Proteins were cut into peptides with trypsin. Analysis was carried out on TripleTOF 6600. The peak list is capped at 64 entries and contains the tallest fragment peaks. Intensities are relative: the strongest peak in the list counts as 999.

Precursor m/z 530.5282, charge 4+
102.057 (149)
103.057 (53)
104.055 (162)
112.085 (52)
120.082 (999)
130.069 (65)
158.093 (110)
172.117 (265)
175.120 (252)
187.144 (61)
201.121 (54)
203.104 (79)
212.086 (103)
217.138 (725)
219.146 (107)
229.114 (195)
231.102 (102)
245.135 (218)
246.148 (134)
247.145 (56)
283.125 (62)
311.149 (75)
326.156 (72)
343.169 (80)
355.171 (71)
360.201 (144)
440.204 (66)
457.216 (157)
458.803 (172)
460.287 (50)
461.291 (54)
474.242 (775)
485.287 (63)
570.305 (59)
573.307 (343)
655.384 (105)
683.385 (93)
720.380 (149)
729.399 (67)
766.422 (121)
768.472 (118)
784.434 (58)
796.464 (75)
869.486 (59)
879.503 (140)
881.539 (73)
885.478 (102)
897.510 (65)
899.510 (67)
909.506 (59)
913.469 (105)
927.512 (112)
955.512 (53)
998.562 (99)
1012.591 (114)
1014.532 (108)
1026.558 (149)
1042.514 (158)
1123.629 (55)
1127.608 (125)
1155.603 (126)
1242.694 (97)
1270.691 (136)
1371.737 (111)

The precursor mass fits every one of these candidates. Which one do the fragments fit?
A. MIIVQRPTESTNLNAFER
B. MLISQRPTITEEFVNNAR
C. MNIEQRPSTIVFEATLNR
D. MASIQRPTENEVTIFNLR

MLISQRPTITEEFVNNAR, option B.

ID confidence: near certain
Ions assigned: y1+ (175.120), y3+ (360.201), y4+ (474.242), y6+ (720.380), b2+ (245.135), b5+ (573.307), b6+ (729.399), b8+ (927.512), b11+ (1270.691), y1-NH3+ (158.093), y3-NH3+ (343.169), y4-NH3+ (457.216), y4-NH3++ (229.114), b8-H2O+ (909.506), b10-H2O+ (1123.629), a2+ (217.138), a11+ (1242.694), internal FV (247.145), internal ISQR (485.287), imm(M) (104.055), imm(F) (120.082)